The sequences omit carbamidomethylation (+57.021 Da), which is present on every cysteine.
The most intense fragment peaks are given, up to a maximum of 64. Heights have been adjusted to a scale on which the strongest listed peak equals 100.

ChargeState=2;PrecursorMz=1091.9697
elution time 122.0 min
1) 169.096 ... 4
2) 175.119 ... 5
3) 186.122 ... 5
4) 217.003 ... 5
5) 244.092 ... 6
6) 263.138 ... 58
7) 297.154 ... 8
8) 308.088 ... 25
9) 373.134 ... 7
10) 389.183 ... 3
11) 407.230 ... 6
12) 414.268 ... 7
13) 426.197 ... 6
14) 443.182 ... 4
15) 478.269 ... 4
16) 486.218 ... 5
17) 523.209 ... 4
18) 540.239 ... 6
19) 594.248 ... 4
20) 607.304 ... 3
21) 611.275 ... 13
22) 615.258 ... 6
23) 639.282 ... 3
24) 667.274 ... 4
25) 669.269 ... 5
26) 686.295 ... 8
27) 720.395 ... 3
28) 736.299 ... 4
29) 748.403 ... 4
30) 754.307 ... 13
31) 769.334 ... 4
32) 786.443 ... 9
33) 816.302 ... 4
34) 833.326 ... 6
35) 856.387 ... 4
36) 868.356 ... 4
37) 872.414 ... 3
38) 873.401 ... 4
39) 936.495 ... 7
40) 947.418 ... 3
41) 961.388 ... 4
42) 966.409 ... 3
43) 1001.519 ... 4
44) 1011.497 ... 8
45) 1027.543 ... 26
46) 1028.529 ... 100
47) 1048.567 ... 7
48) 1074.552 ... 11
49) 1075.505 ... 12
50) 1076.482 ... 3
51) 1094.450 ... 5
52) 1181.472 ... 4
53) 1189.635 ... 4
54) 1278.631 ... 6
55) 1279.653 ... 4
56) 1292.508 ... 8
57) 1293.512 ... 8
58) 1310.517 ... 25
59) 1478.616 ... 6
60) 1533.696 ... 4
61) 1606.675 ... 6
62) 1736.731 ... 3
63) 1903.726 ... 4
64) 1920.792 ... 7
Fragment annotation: 263.138 is y2, 873.401 is y8, 667.274 is b7, 754.307 is b8, 1094.450 is b11, 1181.472 is b12, 1310.517 is b13, 1478.616 is b15, 1606.675 is b16, 868.356 is b17^2+, 1920.792 is b19, 856.387 is y8-NH3, 736.299 is b8-H2O, 1292.508 is b13-H2O, 1293.512 is b13-NH3, 1903.726 is b19-NH3, 639.282 is a7, 297.154 is int. PAQ, 426.197 is int. EPAQ, 540.239 is int. PAQEN, 611.275 is int. PAQENA
First choice: ANGESAHSPNESEPAQENAPF
Confidence in the match: fairly confident, 90%
Formula: C90H131N27O37
Precursor error: +2.3 ppm
Share of listed intensity explained: 36%
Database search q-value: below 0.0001
Protein match: Tpd52 like 2b isoform X1 (tpd52l2b, A0A8M9PWB5)
Protein positions: 225-245
Order not shown by the fragments: A1-H7, P9-E11, P14-A15, N18-A19, P20-F21

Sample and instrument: The biological source of the sample is Danio rerio. Proteolytic enzyme: trypsin. MS used: Q Exactive.